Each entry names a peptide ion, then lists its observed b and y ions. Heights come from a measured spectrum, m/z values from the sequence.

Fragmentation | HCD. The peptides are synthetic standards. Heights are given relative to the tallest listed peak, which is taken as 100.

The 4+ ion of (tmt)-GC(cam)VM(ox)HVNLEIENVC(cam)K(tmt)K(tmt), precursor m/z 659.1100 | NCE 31
367.270|1% [y2^2], 376.276|11% [y1], 415.696|44% [b5^2], 447.222|2% [b2], 447.286|4% [y3^2], 465.230|23% [b6^2], 496.820|3% [y4^2], 522.252|19% [b7^2], 546.291|10% [b3], 553.841|11% [y5^2],
578.794|10% [b8^2], 618.363|22% [y6^2], 647.705|7% [y12^3], 674.905|28% [y7^2], 693.326|19% [b4], 699.857|2% [b10^2], 739.426|38% [y8^2], 764.378|2% [b11^2], 795.968|25% [y9^2], 830.385|7% [b5],
852.990|100% [y10^2], 893.564|3% [y3], 902.524|20% [y11^2], 971.053|4% [y12^2], 992.633|2% [y4], 1106.676|2% [y5], 1235.718|2% [y6], 1348.802|2% [y7]

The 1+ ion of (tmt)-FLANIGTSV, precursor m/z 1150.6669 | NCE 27
377.239|24% [b1], 476.271|1% [y5], 490.323|40% [b2], 561.360|51% [b3], 590.314|2% [y6], 661.352|1% [y7], 675.403|83% [b4], 774.436|3% [y8], 788.487|100% [b5], 845.508|29% [b6],
946.556|36% [b7], 1033.588|25% [b8]

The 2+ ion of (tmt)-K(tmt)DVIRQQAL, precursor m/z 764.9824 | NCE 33
459.256|3% [y4], 535.858|46% [b5^2], 587.428|16% [b1], 599.887|15% [b6^2], 615.357|13% [y5], 663.917|48% [b7^2], 699.435|53% [b8^2], 702.455|100% [b2], 728.441|12% [y6], 801.523|9% [b3],
827.510|89% [y7], 914.608|11% [b4], 942.537|19% [y8]

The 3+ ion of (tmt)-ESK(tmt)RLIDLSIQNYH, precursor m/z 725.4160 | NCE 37
156.077|100% [y1], 319.140|13% [y2], 359.213|3% [b1], 433.183|5% [y3], 480.306|3% [b4^2], 536.848|2% [b5^2], 593.390|4% [b6^2], 650.903|44% [b7^2], 707.445|5% [b8^2], 750.961|27% [b9^2],
807.503|13% [b10^2], 871.532|24% [b11^2], 874.442|1% [y7], 928.554|40% [b12^2], 1010.086|6% [b13^2]

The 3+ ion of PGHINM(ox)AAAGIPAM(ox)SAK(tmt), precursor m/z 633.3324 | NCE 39
155.081|3% [b2], 260.137|1% [b5^2], 292.140|21% [b3], 333.655|10% [b6^2], 341.194|11% [y4^2], 369.174|22% [b7^2], 376.276|59% [y1], 376.712|5% [y5^2], 404.692|15% [b8^2], 405.224|8% [b4],
425.239|53% [y6^2], 440.211|7% [b9^2], 447.313|47% [y2], 468.721|6% [b10^2], 519.267|7% [b5], 534.345|100% [y3], 666.303|5% [b6], 681.380|27% [y4], 737.340|9% [b7], 752.417|12% [y5],
808.377|9% [b8], 849.470|21% [y6], 872.458|48% [y15^2], 879.414|6% [b9], 936.436|32% [b10], 1049.520|10% [b11]

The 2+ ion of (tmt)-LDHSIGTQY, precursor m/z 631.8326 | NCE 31
182.081|10% [y1], 310.140|13% [y2], 341.690|55% [b4^2], 343.254|100% [b1], 398.232|11% [b5^2], 411.187|3% [y3], 426.742|39% [b6^2], 458.281|27% [b2], 477.266|21% [b7^2], 541.296|42% [b8^2],
581.293|2% [y5], 595.340|28% [b3], 682.372|48% [b4], 795.456|25% [b5], 852.478|19% [b6], 953.525|11% [b7], 1081.584|1% [b8]

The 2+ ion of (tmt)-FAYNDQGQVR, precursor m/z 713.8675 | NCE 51
175.119|88% [y1], 274.187|13% [y2], 377.239|98% [b1], 402.246|4% [y3], 448.276|100% [b2], 459.267|10% [y4], 587.326|31% [y5], 611.339|34% [b3], 702.353|2% [y6], 725.382|18% [b4],
816.396|2% [y7], 840.409|22% [b5]

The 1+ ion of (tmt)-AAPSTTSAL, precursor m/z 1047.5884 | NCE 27
301.207|23% [b1], 372.244|100% [b2], 469.297|4% [b3], 556.329|14% [b4], 579.298|1% [y6], 657.377|23% [b5], 676.351|71% [y7], 747.388|33% [y8], 758.425|29% [b6], 845.457|28% [b7],
916.494|43% [b8]

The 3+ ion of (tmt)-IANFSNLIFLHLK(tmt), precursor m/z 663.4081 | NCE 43
313.713|37% [y3^2], 343.254|24% [b1], 370.255|2% [y4^2], 376.276|98% [y1], 414.291|18% [b2], 489.360|100% [y2], 500.331|3% [y6^2], 528.334|38% [b3], 626.419|51% [y3], 675.403|16% [b4],
739.503|15% [y4], 762.435|8% [b5], 876.478|19% [b6], 886.571|17% [y5], 989.562|5% [b7], 999.655|4% [y6], 1102.646|2% [b8]